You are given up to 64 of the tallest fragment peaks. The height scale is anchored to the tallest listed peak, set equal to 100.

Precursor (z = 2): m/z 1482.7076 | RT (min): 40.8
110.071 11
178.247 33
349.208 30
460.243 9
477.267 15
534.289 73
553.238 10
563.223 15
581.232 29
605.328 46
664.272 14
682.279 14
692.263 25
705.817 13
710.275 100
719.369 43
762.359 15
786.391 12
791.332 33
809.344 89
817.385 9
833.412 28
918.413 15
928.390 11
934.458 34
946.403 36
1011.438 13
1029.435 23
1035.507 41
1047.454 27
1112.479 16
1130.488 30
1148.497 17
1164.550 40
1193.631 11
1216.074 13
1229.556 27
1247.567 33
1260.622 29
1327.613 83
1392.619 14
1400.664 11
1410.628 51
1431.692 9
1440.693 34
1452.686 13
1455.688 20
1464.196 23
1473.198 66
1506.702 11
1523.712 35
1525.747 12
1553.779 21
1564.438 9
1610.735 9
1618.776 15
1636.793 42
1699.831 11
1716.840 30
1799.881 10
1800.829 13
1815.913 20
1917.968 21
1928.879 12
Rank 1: (+43.01)-NTADHEVHTTVYLIYETTNNAGQTTK
Confidence in the match: 0.25
Precursor neutral mass: 2963.401 Da
Peak annotations:
110.071 11 immonium H
178.247 33 unknown
349.208 30 y3
460.243 9 y4-NH3
477.267 15 y4
534.289 73 y5
553.238 10 unknown
563.223 15 unknown
581.232 29 unknown
605.328 46 y6
664.272 14 unknown
682.279 14 unknown
692.263 25 unknown
705.817 13 unknown
710.275 100 unknown
719.369 43 y7
762.359 15 unknown
786.391 12 unknown
791.332 33 unknown
809.344 89 unknown
817.385 9 unknown
833.412 28 y8
918.413 15 unknown
928.390 11 unknown
934.458 34 y9
946.403 36 unknown
1011.438 13 unknown
1029.435 23 unknown
1035.507 41 y10
1047.454 27 unknown
1112.479 16 unknown
1130.488 30 unknown
1148.497 17 unknown
1164.550 40 y11
1193.631 11 unknown
1216.074 13 unknown
1229.556 27 unknown
1247.567 33 unknown
1260.622 29 y22²⁺
1327.613 83 y12
1392.619 14 unknown
1400.664 11 unknown
1410.628 51 unknown
1431.692 9 unknown
1440.693 34 y13
1452.686 13 unknown
1455.688 20 unknown
1464.196 23 unknown
1473.198 66 unknown
1506.702 11 b13-H2O
1523.712 35 unknown
1525.747 12 unknown
1553.779 21 y14
1564.438 9 unknown
1610.735 9 unknown
1618.776 15 unknown
1636.793 42 unknown
1699.831 11 y15-NH3
1716.840 30 y15
1799.881 10 unknown
1800.829 13 unknown
1815.913 20 y16
1917.968 21 unknown
1928.879 12 unknown

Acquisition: Source species: Prevotella intermedia ATCC 25611 = DSM 20706. Recorded for this sample: strain: ATCC 25611. Enzymatic digestion was performed using trypsin. Analysis was carried out on Orbitrap Fusion Lumos.